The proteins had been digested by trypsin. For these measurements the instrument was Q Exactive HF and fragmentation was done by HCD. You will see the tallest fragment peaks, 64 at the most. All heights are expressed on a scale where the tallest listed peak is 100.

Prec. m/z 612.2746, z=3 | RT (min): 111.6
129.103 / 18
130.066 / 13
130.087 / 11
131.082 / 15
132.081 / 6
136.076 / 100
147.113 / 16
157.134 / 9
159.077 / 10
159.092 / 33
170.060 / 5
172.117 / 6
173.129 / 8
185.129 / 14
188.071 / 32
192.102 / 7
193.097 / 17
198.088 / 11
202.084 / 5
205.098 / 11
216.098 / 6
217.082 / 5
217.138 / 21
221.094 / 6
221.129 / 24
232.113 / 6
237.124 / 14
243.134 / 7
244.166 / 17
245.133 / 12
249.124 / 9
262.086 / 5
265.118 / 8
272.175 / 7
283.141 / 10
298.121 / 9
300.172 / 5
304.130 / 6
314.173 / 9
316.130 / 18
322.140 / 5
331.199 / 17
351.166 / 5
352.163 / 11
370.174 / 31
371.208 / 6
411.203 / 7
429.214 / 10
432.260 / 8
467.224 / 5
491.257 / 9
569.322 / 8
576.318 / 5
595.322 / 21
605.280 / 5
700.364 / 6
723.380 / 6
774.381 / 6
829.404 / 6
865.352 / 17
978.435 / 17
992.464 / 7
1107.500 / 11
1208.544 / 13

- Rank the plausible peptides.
  ASGYTFTDYEMHWVK
Conf.: 99%

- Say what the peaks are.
  y1-H2O (129.103) | y1-NH3 (130.087) | a2 (131.082) | immonium Y (136.076) | y1 (147.113) | b2 (159.077) | immonium W (159.092) | b3-H2O (198.088) | b3 (216.098) | int(GYT-H2O) (304.130) | int(GYT) (322.140) | y3 (432.260) | y4 (569.322) | y5 (700.364) | y6 (829.404) | y7 (992.464) | y8 (1107.500) | y9 (1208.544)

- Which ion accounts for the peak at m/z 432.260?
  At m/z 432.260 the ion is y3, which denotes the last 3 residues (WVK), charge 1+.

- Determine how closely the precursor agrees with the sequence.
  The calculated m/z is 612.2750, so the error is -0.7 ppm.